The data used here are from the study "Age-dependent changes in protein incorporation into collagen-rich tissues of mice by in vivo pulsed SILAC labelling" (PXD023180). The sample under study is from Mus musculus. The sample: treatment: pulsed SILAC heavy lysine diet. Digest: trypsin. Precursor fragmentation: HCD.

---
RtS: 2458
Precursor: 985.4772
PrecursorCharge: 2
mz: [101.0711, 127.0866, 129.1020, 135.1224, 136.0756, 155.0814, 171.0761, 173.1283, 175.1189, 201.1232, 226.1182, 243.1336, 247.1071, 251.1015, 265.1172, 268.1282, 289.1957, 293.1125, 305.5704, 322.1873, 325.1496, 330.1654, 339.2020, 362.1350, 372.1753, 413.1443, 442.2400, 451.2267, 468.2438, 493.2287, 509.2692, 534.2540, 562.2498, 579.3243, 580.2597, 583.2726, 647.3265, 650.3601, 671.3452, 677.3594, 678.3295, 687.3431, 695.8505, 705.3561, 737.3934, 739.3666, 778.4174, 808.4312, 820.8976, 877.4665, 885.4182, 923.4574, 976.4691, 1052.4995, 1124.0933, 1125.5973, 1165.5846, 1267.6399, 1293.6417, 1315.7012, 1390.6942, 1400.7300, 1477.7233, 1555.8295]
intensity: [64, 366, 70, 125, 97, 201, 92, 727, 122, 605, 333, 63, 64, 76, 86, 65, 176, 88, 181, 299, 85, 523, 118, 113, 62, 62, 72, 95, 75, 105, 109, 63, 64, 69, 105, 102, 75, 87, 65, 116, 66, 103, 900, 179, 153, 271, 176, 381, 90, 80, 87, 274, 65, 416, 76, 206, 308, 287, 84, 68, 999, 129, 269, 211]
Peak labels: 175.1189 -> y1 | 322.1873 -> y2 | 451.2267 -> y3 | 579.3243 -> y4 | 650.3601 -> y5 | 737.3934 -> y6 | 808.4312 -> y7 | 923.4574 -> y8 | 1052.4995 -> y9 | 1165.5846 -> y10 | 1293.6417 -> y11 | 647.3265 -> y11^2+ | 1390.6942 -> y12 | 695.8505 -> y12^2+ | 1477.7233 -> y13 | 739.3666 -> y13^2+ | 820.8976 -> y14^2+ | 885.4182 -> y15^2+ | 201.1232 -> b2 | 330.1654 -> b3 | 493.2287 -> b4 | 580.2597 -> b5 | 687.3431 -> y12-17^2+ | 562.2498 -> b5-18 | 173.1283 -> a2 | 976.4691 -> prec-18^2+ | 226.1182 -> int PQ | 243.1336 -> int IE | 251.1015 -> int YS | 265.1172 -> int EY-28 | 293.1125 -> int EY | 339.2020 -> int PQL | 468.2438 -> int PQLE | 583.2726 -> int PQLED | 101.0711 -> Q immonium | 136.0756 -> Y immonium
ID: SIEYSPQLEDASAKEFR
Certainty: 99%
Mods: none; Molecular formula: C86H132N22O31; Precursor error: -1.5 ppm; Cleavages seen: 15 of 16; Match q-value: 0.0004; Precursor neutral mass: 1968.940 Da